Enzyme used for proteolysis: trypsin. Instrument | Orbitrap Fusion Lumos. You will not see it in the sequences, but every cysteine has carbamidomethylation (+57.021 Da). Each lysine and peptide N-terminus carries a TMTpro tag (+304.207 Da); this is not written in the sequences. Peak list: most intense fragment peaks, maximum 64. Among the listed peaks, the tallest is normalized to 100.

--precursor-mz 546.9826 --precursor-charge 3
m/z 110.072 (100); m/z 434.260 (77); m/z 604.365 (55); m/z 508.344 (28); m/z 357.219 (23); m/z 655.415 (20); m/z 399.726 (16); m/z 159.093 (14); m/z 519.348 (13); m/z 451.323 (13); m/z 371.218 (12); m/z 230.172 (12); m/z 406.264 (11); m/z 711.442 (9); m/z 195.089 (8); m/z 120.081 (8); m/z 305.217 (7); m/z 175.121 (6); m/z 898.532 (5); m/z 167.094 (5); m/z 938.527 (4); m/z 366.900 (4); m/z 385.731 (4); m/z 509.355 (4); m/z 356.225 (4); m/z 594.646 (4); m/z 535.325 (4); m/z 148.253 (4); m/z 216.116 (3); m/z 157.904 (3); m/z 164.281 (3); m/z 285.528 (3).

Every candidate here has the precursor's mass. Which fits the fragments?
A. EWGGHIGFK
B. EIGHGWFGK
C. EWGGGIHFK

Which one? B, EIGHGWFGK. b and y ions with a match: 3 for A, 7 for B and 2 for C.

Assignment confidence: 0.99
Fragment annotation: 451.323 -> y1, 508.344 -> y2, 655.415 -> y3, 434.260 -> b1, 604.365 -> b3, 371.218 -> b4++, 399.726 -> b5++, 406.264 -> a1, 519.348 -> a2, 167.094 -> GH-CO internal, 195.089 -> GH internal, 110.072 -> immonium H, 120.081 -> immonium F, 159.093 -> immonium W, 305.217 -> whole tag